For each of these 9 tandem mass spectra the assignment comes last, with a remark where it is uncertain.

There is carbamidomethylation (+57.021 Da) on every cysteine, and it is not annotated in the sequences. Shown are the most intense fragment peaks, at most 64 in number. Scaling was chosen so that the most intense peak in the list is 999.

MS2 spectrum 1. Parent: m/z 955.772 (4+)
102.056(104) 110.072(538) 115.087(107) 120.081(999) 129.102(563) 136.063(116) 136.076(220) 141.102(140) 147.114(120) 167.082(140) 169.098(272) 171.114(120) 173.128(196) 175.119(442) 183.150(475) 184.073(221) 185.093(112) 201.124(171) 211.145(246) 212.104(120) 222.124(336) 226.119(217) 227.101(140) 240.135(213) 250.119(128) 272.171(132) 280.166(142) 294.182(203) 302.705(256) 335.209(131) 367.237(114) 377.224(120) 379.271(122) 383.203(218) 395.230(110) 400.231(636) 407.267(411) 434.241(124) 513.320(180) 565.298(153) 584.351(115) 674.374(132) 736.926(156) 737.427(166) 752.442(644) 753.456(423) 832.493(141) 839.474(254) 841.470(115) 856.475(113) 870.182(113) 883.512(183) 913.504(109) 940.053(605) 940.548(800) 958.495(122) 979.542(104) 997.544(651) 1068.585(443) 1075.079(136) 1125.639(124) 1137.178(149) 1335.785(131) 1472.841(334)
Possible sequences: no confident match
Observed mass: 3819.059 Da

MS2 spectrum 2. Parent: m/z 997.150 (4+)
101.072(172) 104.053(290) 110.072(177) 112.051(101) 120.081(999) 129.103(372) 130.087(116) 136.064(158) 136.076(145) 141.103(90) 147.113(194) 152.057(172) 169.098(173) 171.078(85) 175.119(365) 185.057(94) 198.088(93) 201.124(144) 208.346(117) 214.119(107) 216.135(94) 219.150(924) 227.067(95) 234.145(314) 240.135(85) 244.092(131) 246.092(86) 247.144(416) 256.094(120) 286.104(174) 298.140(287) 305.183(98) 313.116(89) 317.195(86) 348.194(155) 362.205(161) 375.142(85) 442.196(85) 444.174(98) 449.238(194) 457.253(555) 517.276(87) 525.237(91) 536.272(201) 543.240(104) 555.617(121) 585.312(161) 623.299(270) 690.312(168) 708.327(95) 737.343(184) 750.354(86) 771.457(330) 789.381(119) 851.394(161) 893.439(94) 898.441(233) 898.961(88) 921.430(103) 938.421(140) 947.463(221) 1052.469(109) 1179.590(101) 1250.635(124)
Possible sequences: not identified
Observed mass: 3984.571 Da

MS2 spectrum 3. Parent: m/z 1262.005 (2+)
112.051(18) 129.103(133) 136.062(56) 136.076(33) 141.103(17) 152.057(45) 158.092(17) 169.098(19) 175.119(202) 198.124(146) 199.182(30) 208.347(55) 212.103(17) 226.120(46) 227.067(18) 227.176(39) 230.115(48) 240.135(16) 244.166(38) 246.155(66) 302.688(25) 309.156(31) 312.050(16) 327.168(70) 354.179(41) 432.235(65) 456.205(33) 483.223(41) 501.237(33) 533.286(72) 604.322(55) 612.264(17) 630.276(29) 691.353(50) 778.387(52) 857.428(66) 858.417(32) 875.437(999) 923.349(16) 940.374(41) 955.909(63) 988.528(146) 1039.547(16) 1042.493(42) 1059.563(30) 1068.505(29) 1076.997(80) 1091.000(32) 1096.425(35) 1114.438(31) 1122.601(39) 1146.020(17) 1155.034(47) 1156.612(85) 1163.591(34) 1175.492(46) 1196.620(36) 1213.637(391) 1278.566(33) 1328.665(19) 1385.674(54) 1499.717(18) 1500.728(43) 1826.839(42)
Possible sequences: {"S(+79.97)SSKEES(+79.97)ENGDGPALPSSATWAR": 0.50, "SSS(+79.97)KEES(+79.97)ENGDGPALPSSATWAR": 0.25, "SS(+79.97)SKEES(+79.97)ENGDGPALPSSATWAR": 0.20}
Observed mass: 2521.995 Da
Identified fragments (best match):
112.051(18) [none] 129.103(133) [none] 136.062(56) [none] 136.076(33) [none] 141.103(17) [PA-28 internal] 152.057(45) [none] 158.092(17) [y1-17] 169.098(19) [PA internal] 175.119(202) [y1] 198.124(146) [none] 199.182(30) [none] 208.347(55) [none] 212.103(17) [none] 226.120(46) [GPA internal] 227.067(18) [none] 227.176(39) [none] 230.115(48) [none] 240.135(16) [none] 244.166(38) [none] 246.155(66) [y2] 302.688(25) [none] 309.156(31) [none] 312.050(16) [none] 327.168(70) [none] 354.179(41) [none] 432.235(65) [y3] 456.205(33) [none] 483.223(41) [none] 501.237(33) [b5-98] 533.286(72) [y4] 604.322(55) [y5] 612.264(17) [none] 630.276(29) [b6-98] 691.353(50) [y6] 778.387(52) [y7] 857.428(66) [y8-18] 858.417(32) [y8-17] 875.437(999) [y8] 923.349(16) [none] 940.374(41) [none] 955.909(63) [none] 988.528(146) [y9] 1039.547(16) [none] 1042.493(42) [none] 1059.563(30) [y10] 1068.505(29) [none] 1076.997(80) [none] 1091.000(32) [none] 1096.425(35) [none] 1114.438(31) [none] 1122.601(39) [none] 1146.020(17) [none] 1155.034(47) [none] 1156.612(85) [y11] 1163.591(34) [none] 1175.492(46) [none] 1196.620(36) [y12-17] 1213.637(391) [y12] 1278.566(33) [none] 1328.665(19) [y13] 1385.674(54) [y14] 1499.717(18) [y15] 1500.728(43) [none] 1826.839(42) [y18-98]

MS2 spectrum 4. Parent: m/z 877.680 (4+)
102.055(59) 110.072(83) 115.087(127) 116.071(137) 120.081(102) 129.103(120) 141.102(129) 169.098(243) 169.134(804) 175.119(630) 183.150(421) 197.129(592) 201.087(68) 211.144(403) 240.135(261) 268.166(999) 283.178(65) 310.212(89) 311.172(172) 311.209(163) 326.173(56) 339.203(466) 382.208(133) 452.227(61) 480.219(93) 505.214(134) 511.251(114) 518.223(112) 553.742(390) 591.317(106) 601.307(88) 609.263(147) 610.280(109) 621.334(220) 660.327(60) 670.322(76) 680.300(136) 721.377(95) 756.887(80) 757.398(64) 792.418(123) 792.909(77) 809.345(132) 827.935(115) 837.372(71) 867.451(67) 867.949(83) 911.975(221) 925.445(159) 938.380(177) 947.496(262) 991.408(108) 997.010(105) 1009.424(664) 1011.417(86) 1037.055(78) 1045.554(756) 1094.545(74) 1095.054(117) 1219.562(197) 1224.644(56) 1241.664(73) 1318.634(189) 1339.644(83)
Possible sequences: no reliable match
Observed mass: 3506.691 Da

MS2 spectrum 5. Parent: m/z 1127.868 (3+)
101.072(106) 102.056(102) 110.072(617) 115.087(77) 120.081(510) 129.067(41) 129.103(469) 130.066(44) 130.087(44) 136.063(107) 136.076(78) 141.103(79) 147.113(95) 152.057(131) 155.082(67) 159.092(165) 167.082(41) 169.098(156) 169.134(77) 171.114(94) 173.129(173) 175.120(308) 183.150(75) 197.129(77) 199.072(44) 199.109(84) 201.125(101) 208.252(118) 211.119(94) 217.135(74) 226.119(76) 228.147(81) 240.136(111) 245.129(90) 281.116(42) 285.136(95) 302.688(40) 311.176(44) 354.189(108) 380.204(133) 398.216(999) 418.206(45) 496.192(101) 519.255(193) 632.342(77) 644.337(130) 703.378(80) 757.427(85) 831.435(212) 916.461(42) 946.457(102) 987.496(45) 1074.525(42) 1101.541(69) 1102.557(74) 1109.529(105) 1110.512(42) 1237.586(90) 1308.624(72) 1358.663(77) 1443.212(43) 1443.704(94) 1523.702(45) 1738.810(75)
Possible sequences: unidentified
Observed mass: 3380.582 Da

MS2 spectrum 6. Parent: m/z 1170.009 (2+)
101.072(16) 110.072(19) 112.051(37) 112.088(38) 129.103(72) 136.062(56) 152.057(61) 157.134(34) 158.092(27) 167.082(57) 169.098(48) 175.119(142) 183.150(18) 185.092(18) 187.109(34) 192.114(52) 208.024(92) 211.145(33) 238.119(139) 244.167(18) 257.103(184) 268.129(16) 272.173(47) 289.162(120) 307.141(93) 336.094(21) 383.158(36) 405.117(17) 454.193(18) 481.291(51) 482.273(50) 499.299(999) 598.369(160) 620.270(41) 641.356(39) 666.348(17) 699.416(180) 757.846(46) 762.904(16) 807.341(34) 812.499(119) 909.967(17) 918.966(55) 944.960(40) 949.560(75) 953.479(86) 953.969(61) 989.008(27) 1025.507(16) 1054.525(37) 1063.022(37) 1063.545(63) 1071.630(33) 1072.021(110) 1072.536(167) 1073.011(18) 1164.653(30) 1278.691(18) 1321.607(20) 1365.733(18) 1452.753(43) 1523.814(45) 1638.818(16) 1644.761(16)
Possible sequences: {"S(+79.97)PAS(+79.97)PTDASSNTNHLTVPIGGR": 0.95}
Monoisotopic mass: 2337.9992 Da; Matched intensity: 60%; Backbone bonds with an ion: 14 of 21; Observed mass: 2338.003 Da
Identified fragments:
101.072(16) [none] 110.072(19) [imm. H] 112.051(37) [none] 112.088(38) [imm. R-17] 129.103(72) [none] 136.062(56) [none] 152.057(61) [none] 157.134(34) [none] 158.092(27) [y1-17] 167.082(57) [b2-98] 169.098(48) [PA internal] 175.119(142) [y1] 183.150(18) [PI-28 internal] 185.092(18) [none] 187.109(34) [none] 192.114(52) [none] 208.024(92) [none] 211.145(33) [PI internal] 238.119(139) [b3-98] 244.167(18) [none] 257.103(184) [none] 268.129(16) [none] 272.173(47) [none] 289.162(120) [y3] 307.141(93) [none] 336.094(21) [b3] 383.158(36) [none] 405.117(17) [b4-98] 454.193(18) [none] 481.291(51) [none] 482.273(50) [y5-17] 499.299(999) [y5] 598.369(160) [y6] 620.270(41) [none] 641.356(39) [none] 666.348(17) [none] 699.416(180) [y7] 757.846(46) [none] 762.904(16) [none] 807.341(34) [none] 812.499(119) [y8] 909.967(17) [y18-18^2] 918.966(55) [y18^2] 944.960(40) [none] 949.560(75) [y9] 953.479(86) [y19-98^2] 953.969(61) [y19-98^2 13C] 989.008(27) [none] 1025.507(16) [none] 1054.525(37) [none] 1063.022(37) [none] 1063.545(63) [none] 1071.630(33) [none] 1072.021(110) [none] 1072.536(167) [none] 1073.011(18) [none] 1164.653(30) [y11] 1278.691(18) [y12] 1321.607(20) [none] 1365.733(18) [y13] 1452.753(43) [y14] 1523.814(45) [none] 1638.818(16) [y16] 1644.761(16) [none]

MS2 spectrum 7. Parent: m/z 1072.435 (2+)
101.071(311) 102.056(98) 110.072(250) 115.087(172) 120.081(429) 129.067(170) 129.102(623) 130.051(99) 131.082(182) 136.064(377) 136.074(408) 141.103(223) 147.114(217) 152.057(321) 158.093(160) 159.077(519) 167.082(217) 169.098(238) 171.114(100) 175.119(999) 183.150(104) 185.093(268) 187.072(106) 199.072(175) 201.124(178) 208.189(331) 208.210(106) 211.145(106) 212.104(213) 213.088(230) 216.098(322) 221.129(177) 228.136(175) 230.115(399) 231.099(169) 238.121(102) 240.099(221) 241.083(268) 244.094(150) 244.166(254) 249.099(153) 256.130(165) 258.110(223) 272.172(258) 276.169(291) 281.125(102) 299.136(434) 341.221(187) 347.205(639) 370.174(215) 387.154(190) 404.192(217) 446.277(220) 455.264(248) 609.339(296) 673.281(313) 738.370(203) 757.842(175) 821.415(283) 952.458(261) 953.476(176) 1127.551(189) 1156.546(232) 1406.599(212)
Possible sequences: {"SAASQEDNSGFMT(+79.97)EYVATR": 0.99}
Monoisotopic mass: 2142.8565 Da; Matched intensity: 41%; Backbone bonds with an ion: 7 of 18; Observed mass: 2142.855 Da
Identified fragments:
101.071(311) [imm. Q] 102.056(98) [imm. E] 110.072(250) [none] 115.087(172) [none] 120.081(429) [imm. F] 129.067(170) [none] 129.102(623) [none] 130.051(99) [none] 131.082(182) [a2] 136.064(377) [none] 136.074(408) [imm. Y] 141.103(223) [none] 147.114(217) [none] 152.057(321) [none] 158.093(160) [y1-17] 159.077(519) [b2] 167.082(217) [none] 169.098(238) [none] 171.114(100) [none] 175.119(999) [y1] 183.150(104) [none] 185.093(268) [none] 187.072(106) [none] 199.072(175) [none] 201.124(178) [none] 208.189(331) [none] 208.210(106) [none] 211.145(106) [none] 212.104(213) [b3-18] 213.088(230) [none] 216.098(322) [none] 221.129(177) [none] 228.136(175) [none] 230.115(399) [b3] 231.099(169) [none] 238.121(102) [none] 240.099(221) [none] 241.083(268) [none] 244.094(150) [none] 244.166(254) [none] 249.099(153) [none] 256.130(165) [none] 258.110(223) [none] 272.172(258) [none] 276.169(291) [y2] 281.125(102) [none] 299.136(434) [b4-18] 341.221(187) [none] 347.205(639) [y3] 370.174(215) [none] 387.154(190) [none] 404.192(217) [none] 446.277(220) [y4] 455.264(248) [none] 609.339(296) [y5] 673.281(313) [none] 738.370(203) [none] 757.842(175) [none] 821.415(283) [y7-98] 952.458(261) [y8-98] 953.476(176) [y8-98 13C] 1127.551(189) [none] 1156.546(232) [y10-98] 1406.599(212) [none]

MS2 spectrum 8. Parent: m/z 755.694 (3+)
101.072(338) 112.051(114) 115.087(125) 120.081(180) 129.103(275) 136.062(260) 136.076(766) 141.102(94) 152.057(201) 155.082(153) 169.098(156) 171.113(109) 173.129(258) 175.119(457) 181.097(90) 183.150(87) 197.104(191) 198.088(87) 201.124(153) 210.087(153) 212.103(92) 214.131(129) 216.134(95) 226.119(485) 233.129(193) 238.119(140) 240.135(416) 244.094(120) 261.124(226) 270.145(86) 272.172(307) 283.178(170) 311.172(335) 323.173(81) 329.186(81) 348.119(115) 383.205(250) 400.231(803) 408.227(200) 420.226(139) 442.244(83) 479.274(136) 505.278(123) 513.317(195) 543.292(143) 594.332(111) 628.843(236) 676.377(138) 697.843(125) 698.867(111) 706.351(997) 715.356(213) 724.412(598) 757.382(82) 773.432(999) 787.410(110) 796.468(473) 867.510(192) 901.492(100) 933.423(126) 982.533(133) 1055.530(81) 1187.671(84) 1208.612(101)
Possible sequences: {"LGS(+79.97)APPPQTQSGYQPYIPQR": 0.45, "LGSAPPPQT(+79.97)QSGYQPYIPQR": 0.35, "LGSAPPPQTQS(+79.97)GYQPYIPQR": 0.20}
Observed mass: 2264.060 Da
Identified fragments (best match):
101.072(338) [imm. Q] 112.051(114) [none] 115.087(125) [none] 120.081(180) [none] 129.103(275) [none] 136.062(260) [none] 136.076(766) [imm. Y] 141.102(94) [none] 152.057(201) [none] 155.082(153) [none] 169.098(156) [none] 171.113(109) [b2] 173.129(258) [none] 175.119(457) [y1] 181.097(90) [none] 183.150(87) [none] 197.104(191) [none] 198.088(87) [none] 201.124(153) [none] 210.087(153) [none] 212.103(92) [none] 214.131(129) [none] 216.134(95) [none] 226.119(485) [none] 233.129(193) [none] 238.119(140) [none] 240.135(416) [b3-98] 244.094(120) [none] 261.124(226) [none] 270.145(86) [none] 272.172(307) [none] 283.178(170) [none] 311.172(335) [b4-98] 323.173(81) [PPQ internal] 329.186(81) [none] 348.119(115) [none] 383.205(250) [y3-17] 400.231(803) [y3] 408.227(200) [b5-98] 420.226(139) [PPPQ internal] 442.244(83) [none] 479.274(136) [none] 505.278(123) [b6-98] 513.317(195) [y4] 543.292(143) [none] 594.332(111) [none] 628.843(236) [none] 676.377(138) [y5] 697.843(125) [none] 698.867(111) [none] 706.351(997) [none] 715.356(213) [none] 724.412(598) [none] 757.382(82) [none] 773.432(999) [y6] 787.410(110) [none] 796.468(473) [none] 867.510(192) [none] 901.492(100) [y7] 933.423(126) [none] 982.533(133) [none] 1055.530(81) [none] 1187.671(84) [none] 1208.612(101) [y10]

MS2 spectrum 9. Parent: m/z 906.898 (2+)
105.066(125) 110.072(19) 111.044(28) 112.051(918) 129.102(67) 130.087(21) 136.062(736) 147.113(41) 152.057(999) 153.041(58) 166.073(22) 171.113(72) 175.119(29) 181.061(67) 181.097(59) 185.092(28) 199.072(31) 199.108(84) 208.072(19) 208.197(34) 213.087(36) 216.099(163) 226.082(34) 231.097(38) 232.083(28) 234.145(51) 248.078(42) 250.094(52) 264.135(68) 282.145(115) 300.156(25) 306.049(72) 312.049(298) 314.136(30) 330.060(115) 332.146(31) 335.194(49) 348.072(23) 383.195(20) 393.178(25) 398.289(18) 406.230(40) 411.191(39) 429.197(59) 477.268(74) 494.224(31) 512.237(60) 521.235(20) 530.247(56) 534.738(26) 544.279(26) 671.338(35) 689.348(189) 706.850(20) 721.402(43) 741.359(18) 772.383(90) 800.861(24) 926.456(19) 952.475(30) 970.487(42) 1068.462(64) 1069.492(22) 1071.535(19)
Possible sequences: {"SQPTTETPTT(+79.97)PDAATSK": 0.95}
Monoisotopic mass: 1811.7826 Da; Matched intensity: 17%; Backbone bonds with an ion: 8 of 16; Observed mass: 1811.781 Da
Identified fragments:
105.066(125) [none] 110.072(19) [none] 111.044(28) [none] 112.051(918) [none] 129.102(67) [y1-18] 130.087(21) [y1-17] 136.062(736) [none] 147.113(41) [y1] 152.057(999) [none] 153.041(58) [none] 166.073(22) [none] 171.113(72) [none] 175.119(29) [none] 181.061(67) [none] 181.097(59) [none] 185.092(28) [none] 199.072(31) [b2-17] 199.108(84) [none] 208.072(19) [none] 208.197(34) [none] 213.087(36) [none] 216.099(163) [b2] 226.082(34) [none] 231.097(38) [none] 232.083(28) [none] 234.145(51) [y2] 248.078(42) [none] 250.094(52) [none] 264.135(68) [none] 282.145(115) [none] 300.156(25) [none] 306.049(72) [none] 312.049(298) [none] 314.136(30) [none] 330.060(115) [none] 332.146(31) [none] 335.194(49) [y3] 348.072(23) [none] 383.195(20) [none] 393.178(25) [none] 398.289(18) [none] 406.230(40) [y4] 411.191(39) [none] 429.197(59) [none] 477.268(74) [y5] 494.224(31) [none] 512.237(60) [none] 521.235(20) [none] 530.247(56) [none] 534.738(26) [y10^2] 544.279(26) [none] 671.338(35) [y7-18] 689.348(189) [y7] 706.850(20) [none] 721.402(43) [none] 741.359(18) [none] 772.383(90) [y8-98] 800.861(24) [none] 926.456(19) [none] 952.475(30) [none] 970.487(42) [y10-98] 1068.462(64) [y10] 1069.492(22) [none] 1071.535(19) [y11-98]

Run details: The sample comes from Neurospora crassa. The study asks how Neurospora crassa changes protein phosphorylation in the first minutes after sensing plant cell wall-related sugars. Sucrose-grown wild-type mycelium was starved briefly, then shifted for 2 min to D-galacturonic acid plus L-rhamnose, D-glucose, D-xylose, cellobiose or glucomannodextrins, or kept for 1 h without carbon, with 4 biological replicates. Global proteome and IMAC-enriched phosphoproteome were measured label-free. Which instrument? Q Exactive.